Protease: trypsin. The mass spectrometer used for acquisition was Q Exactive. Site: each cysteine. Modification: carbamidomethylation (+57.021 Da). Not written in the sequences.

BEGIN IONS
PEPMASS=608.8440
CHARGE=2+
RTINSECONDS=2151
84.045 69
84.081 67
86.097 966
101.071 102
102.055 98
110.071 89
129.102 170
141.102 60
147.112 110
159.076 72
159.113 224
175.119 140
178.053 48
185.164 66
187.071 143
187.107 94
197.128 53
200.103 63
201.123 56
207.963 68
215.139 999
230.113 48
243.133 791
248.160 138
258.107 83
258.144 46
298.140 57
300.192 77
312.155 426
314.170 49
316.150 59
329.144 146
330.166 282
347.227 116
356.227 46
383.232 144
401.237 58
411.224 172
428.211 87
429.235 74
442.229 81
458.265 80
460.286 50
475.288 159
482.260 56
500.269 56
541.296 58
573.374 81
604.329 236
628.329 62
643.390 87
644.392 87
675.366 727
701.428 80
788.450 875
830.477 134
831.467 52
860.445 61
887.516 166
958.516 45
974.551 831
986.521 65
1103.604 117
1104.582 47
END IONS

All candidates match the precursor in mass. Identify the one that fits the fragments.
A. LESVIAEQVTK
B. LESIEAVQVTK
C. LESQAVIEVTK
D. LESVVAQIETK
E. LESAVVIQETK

A

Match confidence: very high
Identified fragments: 147.112 (y1 +K) | 248.160 (y2 +T) | 347.227 (y3 +V) | 475.288 (y4 +Q) | 604.329 (y5 +E) | 675.366 (y6 +A) | 788.450 (y7 +I) | 887.516 (y8 +V) | 974.551 (y9 +S) | 1103.604 (y10 +E) | 243.133 (b2 +LE) | 330.166 (b3 +S) | 429.235 (b4 +V) | 129.102 (y1-H2O) | 458.265 (y4-NH3) | 312.155 (b3-H2O) | 411.224 (b4-H2O) | 215.139 (a2) | 401.237 (a4) | 159.113 (int SV-CO) | 187.107 (int SV) | 201.123 (int VT) | 298.140 (int ESV-H2O) | 300.192 (int SVI) | 314.170 (int IAE) | 316.150 (int ESV) | 329.144 (int AEQ) | 428.211 (int AEQV) | 442.229 (int IAEQ) | 84.045 (immonium E-H2O) | 84.081 (immonium K-NH3) | 86.097 (immonium L/I) | 101.071 (immonium Q) | 102.055 (immonium E)
Apparently also in the isolation window: DAAQEQLTALR (2+), giving 175.119 (y1) | 187.071 (b2) | 258.107 (b3) | 460.286 (y4) | 573.374 (y5) | 701.428 (y6) | 830.477 (y7)